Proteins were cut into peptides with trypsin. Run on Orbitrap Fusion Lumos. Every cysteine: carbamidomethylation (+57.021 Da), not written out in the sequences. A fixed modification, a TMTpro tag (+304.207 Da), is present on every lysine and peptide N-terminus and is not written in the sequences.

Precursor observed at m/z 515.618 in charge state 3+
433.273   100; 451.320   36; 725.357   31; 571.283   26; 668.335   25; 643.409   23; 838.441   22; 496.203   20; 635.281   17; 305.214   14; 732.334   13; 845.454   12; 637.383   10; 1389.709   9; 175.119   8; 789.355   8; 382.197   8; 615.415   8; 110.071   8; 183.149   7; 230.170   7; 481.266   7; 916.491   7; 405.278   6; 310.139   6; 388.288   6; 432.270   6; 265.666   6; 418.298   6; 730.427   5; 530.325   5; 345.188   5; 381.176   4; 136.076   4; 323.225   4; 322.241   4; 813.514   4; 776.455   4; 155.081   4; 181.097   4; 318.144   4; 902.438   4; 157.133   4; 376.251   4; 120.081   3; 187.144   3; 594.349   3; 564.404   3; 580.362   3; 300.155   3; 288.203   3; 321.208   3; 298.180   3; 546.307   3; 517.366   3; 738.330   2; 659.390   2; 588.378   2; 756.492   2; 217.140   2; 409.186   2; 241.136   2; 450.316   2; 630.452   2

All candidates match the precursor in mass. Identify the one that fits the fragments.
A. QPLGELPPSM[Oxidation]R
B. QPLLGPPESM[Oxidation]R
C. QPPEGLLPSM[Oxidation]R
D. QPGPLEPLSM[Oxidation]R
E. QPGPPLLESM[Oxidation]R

B. Looking at matched b and y ions, we get 6 for A, 12 for B, 4 for C, 4 for D and 4 for E.

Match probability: 99%
Labelled peaks:
ion	m/z
y(1)	175.119
intact tag	305.214
y(5)++	318.144
y(3)-CH4SO	345.188
int. GPPE	381.176
a(1)	405.278
y(3)	409.186
b(1)	433.273
b(2)	530.325
y(5)-CH4SO	571.283
a(3)	615.415
y(5)	635.281
b(3)	643.409
y(6)-CH4SO	668.335
y(7)-CH4SO	725.357
y(6)	732.334
b(4)	756.492
y(7)	789.355
b(5)	813.514
y(8)-CH4SO	838.441
y(8)	902.438